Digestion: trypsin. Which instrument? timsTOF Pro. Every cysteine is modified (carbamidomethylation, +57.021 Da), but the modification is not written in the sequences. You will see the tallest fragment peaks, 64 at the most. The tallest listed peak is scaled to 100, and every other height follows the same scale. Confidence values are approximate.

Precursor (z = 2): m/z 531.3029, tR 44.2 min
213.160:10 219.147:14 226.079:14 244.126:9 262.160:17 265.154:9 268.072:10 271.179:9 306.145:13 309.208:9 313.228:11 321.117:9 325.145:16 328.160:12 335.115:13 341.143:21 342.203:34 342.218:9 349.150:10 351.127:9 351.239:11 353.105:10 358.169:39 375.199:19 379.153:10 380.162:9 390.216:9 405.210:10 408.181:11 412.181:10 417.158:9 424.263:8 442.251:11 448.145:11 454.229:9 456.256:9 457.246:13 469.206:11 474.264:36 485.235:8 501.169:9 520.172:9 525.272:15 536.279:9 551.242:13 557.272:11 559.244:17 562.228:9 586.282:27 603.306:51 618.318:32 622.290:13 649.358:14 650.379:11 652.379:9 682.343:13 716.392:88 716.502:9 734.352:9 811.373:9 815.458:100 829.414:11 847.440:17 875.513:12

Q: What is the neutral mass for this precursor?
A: Subtract 1.00728 from the m/z and multiply the result by 2: 1060.591 Da.

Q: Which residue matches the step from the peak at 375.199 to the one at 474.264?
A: The residue matching the gap of 99.065 is valine (V), residue mass 99.068.

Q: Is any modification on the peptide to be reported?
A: No, none.

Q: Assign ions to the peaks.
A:
- 375.199: y3
- 474.264: y4
- 603.306: y5
- 716.392: y6
- 815.458: y7
- 244.126: y2-NH3
- 358.169: y3-NH3
- 456.256: y4-H2O
- 586.282: y5-NH3
- 219.147: a2
- 328.160: VNN internal
- 342.203: VLE internal

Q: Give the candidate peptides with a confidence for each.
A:
1. FVVLEVNNK, probability 0.99

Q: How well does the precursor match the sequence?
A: By calculation the m/z is 531.3031, which means an error of -0.4 ppm.

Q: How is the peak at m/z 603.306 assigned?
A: Assignment for m/z 603.306: y5, i.e. the last 5 residues (EVNNK), charge 1+.

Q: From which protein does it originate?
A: Sex hormone-binding globulin (LOC113056090, A0A6P6L1E9, Carassius auratus), residues 131 to 139 (other genes whose proteins hold it: 3).

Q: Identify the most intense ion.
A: The signal at m/z 815.458 corresponds to y7, namely the last 7 residues (VLEVNNK), charge 1+.